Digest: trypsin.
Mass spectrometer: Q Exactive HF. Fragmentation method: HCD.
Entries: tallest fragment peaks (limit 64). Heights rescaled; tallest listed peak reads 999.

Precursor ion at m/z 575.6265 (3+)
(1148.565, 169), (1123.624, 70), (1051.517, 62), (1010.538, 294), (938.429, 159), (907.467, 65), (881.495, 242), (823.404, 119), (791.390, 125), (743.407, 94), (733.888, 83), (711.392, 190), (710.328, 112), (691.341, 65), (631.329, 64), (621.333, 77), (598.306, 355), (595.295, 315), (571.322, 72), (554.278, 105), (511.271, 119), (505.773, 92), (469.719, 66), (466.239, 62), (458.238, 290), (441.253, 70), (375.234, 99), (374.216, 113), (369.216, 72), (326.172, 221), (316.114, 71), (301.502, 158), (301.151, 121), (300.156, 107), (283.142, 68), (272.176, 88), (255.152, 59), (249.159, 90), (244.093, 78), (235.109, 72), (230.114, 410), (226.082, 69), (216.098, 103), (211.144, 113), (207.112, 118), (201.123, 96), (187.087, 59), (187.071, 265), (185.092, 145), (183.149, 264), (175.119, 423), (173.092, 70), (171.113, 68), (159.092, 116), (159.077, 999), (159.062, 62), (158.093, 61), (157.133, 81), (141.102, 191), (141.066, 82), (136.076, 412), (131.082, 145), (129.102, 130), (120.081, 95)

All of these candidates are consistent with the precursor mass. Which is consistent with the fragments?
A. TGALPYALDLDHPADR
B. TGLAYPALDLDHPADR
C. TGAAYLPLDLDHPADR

The answer is C.

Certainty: 0.99
Labelled peaks:
a2 131.082
immonium Y 136.076
b2-H2O 141.066
y1-NH3 158.093
b2 159.077
y1 175.119
int LP-CO 183.149
int AD 187.071
int AY-CO 207.112
int LP 211.144
b3 230.114
int AY 235.109
b4-H2O 283.142
b4 301.151
int PLD 326.172
y4 458.238
y8++ 469.719
y5 595.295
y11++ 631.329
int PLDLDH 691.341
y6 710.328
y7 823.404
y8 938.429
y9 1051.517
y10 1148.565